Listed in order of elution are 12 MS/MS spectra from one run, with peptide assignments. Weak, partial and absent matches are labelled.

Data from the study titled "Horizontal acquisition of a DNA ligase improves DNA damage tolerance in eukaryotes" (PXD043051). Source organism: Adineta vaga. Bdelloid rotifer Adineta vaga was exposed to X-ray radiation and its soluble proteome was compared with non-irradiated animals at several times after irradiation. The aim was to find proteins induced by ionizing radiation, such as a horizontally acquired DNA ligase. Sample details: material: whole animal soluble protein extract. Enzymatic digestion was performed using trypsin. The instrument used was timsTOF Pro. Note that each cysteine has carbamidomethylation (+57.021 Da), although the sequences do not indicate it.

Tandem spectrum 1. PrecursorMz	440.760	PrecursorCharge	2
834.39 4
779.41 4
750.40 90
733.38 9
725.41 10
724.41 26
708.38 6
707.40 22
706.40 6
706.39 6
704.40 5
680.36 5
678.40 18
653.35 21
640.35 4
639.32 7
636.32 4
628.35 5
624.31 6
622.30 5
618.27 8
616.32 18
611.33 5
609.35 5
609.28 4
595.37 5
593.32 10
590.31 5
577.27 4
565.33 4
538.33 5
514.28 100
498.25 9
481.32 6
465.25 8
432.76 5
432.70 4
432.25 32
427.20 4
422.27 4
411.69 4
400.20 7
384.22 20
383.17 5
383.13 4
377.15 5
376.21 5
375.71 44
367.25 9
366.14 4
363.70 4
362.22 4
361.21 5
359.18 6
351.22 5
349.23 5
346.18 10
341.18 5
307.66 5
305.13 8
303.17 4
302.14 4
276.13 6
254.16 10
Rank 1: no confident match

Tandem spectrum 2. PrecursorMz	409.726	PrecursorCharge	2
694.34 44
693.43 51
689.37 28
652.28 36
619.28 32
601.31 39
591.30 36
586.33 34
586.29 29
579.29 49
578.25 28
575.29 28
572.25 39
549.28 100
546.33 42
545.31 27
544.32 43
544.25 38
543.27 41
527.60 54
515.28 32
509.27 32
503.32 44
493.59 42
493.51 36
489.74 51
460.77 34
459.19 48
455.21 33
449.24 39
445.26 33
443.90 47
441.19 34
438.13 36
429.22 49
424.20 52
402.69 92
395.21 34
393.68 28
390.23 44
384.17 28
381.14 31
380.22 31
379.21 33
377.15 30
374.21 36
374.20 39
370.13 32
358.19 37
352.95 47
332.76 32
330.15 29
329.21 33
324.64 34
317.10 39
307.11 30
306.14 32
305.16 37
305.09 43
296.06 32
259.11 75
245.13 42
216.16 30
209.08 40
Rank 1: no peptide assigned

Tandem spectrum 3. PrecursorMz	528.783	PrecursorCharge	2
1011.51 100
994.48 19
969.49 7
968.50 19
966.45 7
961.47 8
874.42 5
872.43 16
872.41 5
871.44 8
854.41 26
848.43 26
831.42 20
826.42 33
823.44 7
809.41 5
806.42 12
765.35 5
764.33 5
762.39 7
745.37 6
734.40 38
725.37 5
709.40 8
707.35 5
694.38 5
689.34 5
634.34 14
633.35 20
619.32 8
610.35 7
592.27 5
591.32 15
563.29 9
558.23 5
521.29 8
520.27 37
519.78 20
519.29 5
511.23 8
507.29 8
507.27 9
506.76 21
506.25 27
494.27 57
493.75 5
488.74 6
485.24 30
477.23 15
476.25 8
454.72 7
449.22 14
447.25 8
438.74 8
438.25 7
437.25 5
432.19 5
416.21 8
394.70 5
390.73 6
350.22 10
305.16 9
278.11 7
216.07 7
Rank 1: no confident match

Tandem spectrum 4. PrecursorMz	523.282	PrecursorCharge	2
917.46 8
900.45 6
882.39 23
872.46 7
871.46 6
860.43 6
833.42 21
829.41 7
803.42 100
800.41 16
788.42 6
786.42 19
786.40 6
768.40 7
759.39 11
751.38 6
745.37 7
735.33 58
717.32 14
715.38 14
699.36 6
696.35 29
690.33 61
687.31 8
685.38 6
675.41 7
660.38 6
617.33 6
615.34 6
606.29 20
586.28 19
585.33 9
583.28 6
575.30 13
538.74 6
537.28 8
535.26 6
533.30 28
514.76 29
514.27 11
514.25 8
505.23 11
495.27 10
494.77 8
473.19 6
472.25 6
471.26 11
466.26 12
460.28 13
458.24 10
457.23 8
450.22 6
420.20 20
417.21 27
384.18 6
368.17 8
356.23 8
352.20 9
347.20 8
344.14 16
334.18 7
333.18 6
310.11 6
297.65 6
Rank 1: GGKLDDLEAK (very high)
Modified residues: none
Ions assigned: int(LDD) = 344.14, y3 = 347.20, b4 = 356.23, int(LDDL) = 457.23, y4 = 460.28, y8^2 = 466.26, b5 = 471.26, int(DDLE) = 473.19, y9^2 = 494.77, precursor-H2O^2 = 514.27, precursor-NH3^2 = 514.76, y5 = 575.30, b6 = 586.28, y6 = 690.33, y7-NH3 = 786.40, y7 = 803.42

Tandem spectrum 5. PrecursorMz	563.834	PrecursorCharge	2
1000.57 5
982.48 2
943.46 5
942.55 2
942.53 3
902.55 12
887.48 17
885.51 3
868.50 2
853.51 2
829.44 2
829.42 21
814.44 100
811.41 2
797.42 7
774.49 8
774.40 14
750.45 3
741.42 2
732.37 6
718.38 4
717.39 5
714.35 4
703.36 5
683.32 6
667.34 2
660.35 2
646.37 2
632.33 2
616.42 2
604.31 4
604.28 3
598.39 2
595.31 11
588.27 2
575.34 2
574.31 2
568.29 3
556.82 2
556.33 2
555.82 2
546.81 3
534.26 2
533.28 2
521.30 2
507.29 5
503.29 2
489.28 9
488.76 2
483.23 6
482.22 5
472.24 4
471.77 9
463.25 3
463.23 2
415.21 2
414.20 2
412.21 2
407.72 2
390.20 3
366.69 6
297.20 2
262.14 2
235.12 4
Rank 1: ALKPLDSVQR (moderate)
Ions assigned: y7^2 = 407.72, y8-NH3^2 = 463.25, y8^2 = 471.77, y4 = 489.28, y5 = 604.31, y6 = 717.39, y7-NH3 = 797.42, y7 = 814.44, y8 = 942.55

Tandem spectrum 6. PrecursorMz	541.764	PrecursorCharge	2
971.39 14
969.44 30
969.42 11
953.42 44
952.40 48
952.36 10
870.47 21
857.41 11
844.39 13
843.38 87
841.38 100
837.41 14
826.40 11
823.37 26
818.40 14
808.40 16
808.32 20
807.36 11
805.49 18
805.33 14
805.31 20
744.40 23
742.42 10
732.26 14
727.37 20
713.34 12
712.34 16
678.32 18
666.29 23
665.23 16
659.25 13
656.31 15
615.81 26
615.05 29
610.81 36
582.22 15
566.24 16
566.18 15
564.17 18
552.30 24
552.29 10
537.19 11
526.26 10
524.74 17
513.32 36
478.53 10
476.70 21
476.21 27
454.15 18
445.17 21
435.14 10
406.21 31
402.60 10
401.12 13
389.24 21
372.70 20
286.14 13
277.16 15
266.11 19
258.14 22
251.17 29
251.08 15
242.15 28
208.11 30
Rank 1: LQECYIEK (high)
Modified residues: only the fixed ones
Ions assigned: b2 = 242.15, y2-H2O = 258.14, y3 = 389.24, y7-H2O^2 = 476.21, y4 = 552.30, y5 = 712.34, y6-H2O = 823.37, y6 = 841.38, y7-NH3 = 952.40, y7 = 969.44

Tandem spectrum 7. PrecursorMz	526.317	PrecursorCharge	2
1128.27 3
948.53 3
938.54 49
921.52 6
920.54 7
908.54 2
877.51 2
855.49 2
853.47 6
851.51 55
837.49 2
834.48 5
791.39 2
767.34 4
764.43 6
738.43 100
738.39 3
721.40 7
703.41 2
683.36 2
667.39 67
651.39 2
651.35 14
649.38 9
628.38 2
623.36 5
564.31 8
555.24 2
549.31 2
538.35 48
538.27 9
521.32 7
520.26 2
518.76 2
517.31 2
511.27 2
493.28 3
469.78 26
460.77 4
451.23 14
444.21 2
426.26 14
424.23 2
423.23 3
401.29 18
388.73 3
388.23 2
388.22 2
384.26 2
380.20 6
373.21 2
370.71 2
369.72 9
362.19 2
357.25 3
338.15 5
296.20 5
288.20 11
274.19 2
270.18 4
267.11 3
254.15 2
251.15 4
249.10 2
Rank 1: HLEALSILR (moderate); alternatively LHEALSILR (very low)
Ions assigned for the leading candidate: b2 = 251.15, y2 = 288.20, b3-H2O = 362.19, b3 = 380.20, y3-NH3 = 384.26, y3 = 401.29, a4 = 423.23, b4 = 451.23, precursor-H2O^2 = 517.31, b5 = 564.31, b6 = 651.35, b7 = 764.43, b8 = 877.51

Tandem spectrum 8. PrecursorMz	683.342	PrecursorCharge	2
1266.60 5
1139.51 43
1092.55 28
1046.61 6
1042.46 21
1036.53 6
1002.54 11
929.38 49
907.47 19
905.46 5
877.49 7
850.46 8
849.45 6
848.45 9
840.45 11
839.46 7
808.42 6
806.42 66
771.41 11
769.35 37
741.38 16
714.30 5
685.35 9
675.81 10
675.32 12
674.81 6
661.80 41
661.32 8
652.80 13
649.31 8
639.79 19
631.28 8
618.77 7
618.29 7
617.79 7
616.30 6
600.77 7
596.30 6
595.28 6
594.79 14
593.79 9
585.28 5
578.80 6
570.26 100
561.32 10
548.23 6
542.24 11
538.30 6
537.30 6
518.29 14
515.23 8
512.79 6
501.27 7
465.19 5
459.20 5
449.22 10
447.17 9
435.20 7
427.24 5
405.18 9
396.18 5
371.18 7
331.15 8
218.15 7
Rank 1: LIPLCSSQYER (moderate)
Ions assigned: y3-H2O = 449.22, y7^2 = 465.19, y9^2 = 570.26, y4 = 595.28, y10-NH3^2 = 618.29, y6 = 769.35, b7 = 771.41, y7 = 929.38, y8 = 1042.46, y9 = 1139.51

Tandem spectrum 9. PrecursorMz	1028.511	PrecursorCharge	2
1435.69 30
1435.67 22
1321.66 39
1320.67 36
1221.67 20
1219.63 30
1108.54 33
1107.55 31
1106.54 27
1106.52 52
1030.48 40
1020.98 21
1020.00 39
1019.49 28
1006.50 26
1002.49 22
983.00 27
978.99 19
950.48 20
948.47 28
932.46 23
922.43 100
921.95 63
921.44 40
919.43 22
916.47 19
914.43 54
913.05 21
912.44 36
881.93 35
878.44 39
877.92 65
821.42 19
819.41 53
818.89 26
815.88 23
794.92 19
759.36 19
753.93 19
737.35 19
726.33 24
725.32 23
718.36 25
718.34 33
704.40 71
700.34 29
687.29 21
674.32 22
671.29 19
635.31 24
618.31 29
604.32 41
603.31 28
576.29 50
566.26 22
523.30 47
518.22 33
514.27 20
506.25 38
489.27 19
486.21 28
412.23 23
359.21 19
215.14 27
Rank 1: no confident match

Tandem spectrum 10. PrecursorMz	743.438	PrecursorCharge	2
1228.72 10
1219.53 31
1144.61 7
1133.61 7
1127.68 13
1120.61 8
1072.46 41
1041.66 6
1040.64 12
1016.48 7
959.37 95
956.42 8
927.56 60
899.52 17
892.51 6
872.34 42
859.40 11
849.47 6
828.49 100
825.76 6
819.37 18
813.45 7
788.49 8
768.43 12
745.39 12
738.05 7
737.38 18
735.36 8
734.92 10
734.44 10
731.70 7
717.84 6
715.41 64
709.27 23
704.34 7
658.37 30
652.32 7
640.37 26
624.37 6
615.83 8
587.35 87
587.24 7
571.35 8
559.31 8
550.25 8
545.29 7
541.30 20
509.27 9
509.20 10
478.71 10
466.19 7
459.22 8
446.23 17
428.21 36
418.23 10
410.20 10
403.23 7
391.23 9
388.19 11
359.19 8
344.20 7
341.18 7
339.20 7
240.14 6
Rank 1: not identified

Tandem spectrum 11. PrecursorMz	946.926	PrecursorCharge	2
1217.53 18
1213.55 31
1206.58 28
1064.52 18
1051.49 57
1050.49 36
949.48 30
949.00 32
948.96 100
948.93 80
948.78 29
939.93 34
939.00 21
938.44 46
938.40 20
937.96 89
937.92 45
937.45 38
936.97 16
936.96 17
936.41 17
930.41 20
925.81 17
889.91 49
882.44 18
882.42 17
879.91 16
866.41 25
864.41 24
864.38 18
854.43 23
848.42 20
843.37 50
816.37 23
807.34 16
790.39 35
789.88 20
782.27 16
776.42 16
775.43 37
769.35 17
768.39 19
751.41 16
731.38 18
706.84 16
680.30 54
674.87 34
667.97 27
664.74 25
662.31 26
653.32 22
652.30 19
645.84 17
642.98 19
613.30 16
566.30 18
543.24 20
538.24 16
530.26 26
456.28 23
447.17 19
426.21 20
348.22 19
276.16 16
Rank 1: unknown

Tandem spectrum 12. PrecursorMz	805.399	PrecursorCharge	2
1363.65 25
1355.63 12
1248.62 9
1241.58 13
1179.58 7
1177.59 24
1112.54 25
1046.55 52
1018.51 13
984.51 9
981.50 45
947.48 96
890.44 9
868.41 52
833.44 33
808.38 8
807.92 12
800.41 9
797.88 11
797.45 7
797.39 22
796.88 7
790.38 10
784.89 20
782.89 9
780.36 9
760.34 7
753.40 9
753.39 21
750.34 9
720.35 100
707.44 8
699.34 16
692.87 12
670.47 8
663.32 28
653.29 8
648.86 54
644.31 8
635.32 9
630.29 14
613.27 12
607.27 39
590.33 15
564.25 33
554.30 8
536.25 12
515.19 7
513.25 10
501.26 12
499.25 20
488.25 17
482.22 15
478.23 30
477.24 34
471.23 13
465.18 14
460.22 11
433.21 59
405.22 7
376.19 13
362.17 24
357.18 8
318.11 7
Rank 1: none found
A peptide near this m/z would explain some peaks: AALNEMIDYITSNR, 2+, precursor 805.90. Ions: y3 = 376.19, y4 = 477.24, b5 = 499.25, b6 = 630.29, y6 = 753.39, y7 = 868.41, y8 = 981.50, y9 = 1112.54, y10 = 1241.58, y11 = 1355.63